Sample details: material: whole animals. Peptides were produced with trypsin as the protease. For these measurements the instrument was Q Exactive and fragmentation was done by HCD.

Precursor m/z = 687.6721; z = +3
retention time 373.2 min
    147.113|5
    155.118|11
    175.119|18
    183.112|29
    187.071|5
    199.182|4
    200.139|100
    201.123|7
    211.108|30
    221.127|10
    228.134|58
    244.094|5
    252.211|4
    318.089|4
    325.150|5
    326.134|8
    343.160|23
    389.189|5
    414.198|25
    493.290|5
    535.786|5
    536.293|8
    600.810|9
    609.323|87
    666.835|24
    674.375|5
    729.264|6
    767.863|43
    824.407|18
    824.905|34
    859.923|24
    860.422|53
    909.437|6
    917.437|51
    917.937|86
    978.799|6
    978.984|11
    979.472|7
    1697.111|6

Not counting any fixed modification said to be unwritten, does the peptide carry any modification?
None to report.

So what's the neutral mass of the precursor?
2059.994 Da, obtained as 3 × (m/z − 1.00728).

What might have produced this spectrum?
NLDAISDDFPITANNRER 99%

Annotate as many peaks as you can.
175.119 -> y1, 183.112 -> internal-IS-18, 187.071 -> internal-DA, 200.139 -> a2, 201.123 -> internal-IS, 211.108 -> b2-17, 228.134 -> b2, 325.150 -> b3-18, 326.134 -> b3-17, 343.160 -> b3, 414.198 -> b4, 535.786 -> y9^2, 600.810 -> y10-17^2, 609.323 -> y10^2, 666.835 -> y11^2, 767.863 -> y13^2, 824.407 -> y14^2, 824.905 -> y14^2 isotope, 859.923 -> y15^2, 917.437 -> y16^2, 917.937 -> y16^2 isotope

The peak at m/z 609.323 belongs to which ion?
The peak at m/z 609.323 belongs to y10^2, i.e. the last 10 residues (FPITANNRER), charge 2+.

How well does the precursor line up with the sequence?
The theoretical value, m/z 687.6714, yields a relative error of +1.1 ppm.

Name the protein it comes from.
T-complex protein 1 subunit epsilon (TRIADDRAFT_37252, B3RQ14, Trichoplax adhaerens), residues 148 to 165.